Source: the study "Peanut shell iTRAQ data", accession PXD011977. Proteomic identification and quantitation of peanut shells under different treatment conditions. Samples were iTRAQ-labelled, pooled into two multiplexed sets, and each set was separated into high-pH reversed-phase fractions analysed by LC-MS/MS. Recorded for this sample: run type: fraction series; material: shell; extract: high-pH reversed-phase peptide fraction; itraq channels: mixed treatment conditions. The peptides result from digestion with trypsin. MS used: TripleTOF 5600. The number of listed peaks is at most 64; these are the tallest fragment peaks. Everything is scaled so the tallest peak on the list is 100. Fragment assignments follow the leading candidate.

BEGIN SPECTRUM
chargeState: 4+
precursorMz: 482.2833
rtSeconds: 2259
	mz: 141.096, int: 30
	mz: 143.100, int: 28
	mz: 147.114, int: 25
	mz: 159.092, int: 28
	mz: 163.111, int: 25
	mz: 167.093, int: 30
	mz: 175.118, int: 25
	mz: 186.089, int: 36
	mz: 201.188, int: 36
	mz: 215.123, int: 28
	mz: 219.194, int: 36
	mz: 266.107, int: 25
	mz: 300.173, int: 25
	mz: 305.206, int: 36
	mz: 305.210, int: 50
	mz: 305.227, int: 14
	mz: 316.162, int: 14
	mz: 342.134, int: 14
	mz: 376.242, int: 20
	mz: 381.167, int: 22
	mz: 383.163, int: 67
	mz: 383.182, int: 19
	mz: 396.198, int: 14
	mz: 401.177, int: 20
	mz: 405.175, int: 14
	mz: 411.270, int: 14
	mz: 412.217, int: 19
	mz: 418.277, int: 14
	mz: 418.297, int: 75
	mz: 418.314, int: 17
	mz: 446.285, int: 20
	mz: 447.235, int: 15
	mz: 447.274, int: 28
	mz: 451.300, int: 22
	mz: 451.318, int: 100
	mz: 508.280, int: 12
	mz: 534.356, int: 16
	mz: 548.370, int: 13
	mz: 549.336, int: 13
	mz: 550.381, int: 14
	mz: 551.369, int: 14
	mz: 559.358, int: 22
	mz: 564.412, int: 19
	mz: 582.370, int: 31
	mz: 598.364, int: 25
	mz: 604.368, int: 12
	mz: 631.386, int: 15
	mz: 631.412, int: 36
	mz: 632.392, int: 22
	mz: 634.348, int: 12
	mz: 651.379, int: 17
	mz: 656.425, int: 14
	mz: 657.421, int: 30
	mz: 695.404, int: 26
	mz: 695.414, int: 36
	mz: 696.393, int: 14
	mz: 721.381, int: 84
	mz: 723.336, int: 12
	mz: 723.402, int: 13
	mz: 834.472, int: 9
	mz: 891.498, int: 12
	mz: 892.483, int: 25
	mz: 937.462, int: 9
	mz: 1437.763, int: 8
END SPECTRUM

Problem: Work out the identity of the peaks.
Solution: 418.297 b1, 451.318 y1, 534.356 y2-CH4SO, 549.336 b2, 598.364 y2, 631.412 y3-CH4SO, 695.404 y3, 721.381 b4, 834.472 b5, 891.498 b6

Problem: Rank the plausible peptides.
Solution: [iTRAQ8plex]-LMGDLGQIVPM[Oxidation]K[iTRAQ8plex] (prob. 0.99)

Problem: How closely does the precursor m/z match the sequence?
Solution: The calculated m/z is 482.2808, so the error is +5.3 ppm.